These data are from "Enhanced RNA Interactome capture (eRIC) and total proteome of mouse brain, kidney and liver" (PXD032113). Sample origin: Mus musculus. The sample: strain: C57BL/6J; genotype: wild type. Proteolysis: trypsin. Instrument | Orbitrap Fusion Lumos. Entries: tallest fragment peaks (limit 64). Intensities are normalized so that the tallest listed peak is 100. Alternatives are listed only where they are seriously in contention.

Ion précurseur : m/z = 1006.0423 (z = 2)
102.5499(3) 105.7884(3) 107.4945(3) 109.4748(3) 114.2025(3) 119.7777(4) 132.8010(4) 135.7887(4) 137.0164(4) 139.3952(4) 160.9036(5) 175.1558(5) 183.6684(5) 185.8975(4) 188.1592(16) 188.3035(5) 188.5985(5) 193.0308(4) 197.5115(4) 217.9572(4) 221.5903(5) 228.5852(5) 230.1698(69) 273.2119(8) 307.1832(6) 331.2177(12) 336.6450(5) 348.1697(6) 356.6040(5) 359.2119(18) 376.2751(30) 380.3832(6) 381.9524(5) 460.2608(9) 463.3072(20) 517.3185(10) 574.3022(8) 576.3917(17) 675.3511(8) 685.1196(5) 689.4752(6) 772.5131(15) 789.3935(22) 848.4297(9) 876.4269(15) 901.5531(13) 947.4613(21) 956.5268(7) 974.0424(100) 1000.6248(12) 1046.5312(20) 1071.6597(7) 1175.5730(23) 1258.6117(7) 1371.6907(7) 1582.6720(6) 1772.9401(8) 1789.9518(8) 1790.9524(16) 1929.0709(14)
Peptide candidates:
1. [TMT6plex]-ETNTNSAVEM[Oxidation]ILSK[TMT6plex], 99%
Modified residues: a TMT 6/10/11-plex tag on the N-terminus, oxidation on M10 and a TMT 6/10/11-plex tag on K14; Molecular formula: C79[13C]8H149N19[15N]2O30S; Calculated mass: 2010.0709 Da; Mass error: -0.4 ppm; Protein's organism: Mus musculus; Observed mass: 2010.070 Da; Residues whose order the peaks leave open: none
Ion assignments: 974.0424 is precursor-CH4SO²⁺; 230.1698 is intact tag; 376.2751 is y(1); 1175.5730 is b(9); 789.3935 is b(5); 947.4613 is b(7); 463.3072 is y(2); 1046.5312 is b(8); 359.2119 is b(1); 576.3917 is y(3); 876.4269 is b(6); 772.5131 is y(5)-CH4SO; 901.5531 is y(6)-CH4SO; 331.2177 is a(1); 1000.6248 is y(7)-CH4SO; 848.4297 is a(6); 460.2608 is b(2); 574.3022 is b(3); 675.3511 is b(4); 1371.6907 is b(11)-CH4SO; 1071.6597 is y(8)-CH4SO; 1258.6117 is b(10)-CH4SO; 689.4752 is y(4)